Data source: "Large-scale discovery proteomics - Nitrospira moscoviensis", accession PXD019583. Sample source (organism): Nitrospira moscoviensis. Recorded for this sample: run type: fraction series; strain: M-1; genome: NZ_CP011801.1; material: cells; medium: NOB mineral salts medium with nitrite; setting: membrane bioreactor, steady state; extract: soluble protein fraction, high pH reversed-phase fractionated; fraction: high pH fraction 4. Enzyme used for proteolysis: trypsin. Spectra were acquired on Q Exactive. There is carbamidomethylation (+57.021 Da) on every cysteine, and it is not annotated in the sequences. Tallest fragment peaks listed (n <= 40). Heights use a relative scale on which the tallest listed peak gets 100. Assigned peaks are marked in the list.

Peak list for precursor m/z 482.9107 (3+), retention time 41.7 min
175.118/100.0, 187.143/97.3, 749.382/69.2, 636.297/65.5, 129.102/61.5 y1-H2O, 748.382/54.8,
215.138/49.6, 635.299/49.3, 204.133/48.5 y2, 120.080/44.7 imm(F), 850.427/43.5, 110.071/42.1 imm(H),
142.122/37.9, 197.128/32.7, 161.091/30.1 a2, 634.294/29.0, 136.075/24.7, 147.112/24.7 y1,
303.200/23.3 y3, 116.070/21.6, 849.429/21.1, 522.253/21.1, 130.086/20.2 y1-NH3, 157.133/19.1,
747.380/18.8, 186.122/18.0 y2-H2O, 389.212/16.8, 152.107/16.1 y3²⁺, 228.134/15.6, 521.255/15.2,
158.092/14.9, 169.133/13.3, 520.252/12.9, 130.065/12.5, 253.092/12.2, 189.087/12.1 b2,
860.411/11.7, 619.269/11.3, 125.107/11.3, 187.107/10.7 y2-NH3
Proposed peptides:
1) TSVDHGTAFDIVGK, 90%
PTMs: none
Mass error: -3.3 ppm
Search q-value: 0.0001
Protein match: 4-hydroxythreonine-4-phosphate dehydrogenase (pdxA, A0A0K2G7I5)
Organism: Nitrospira moscoviensis
Precursor neutral mass: 1445.710 Da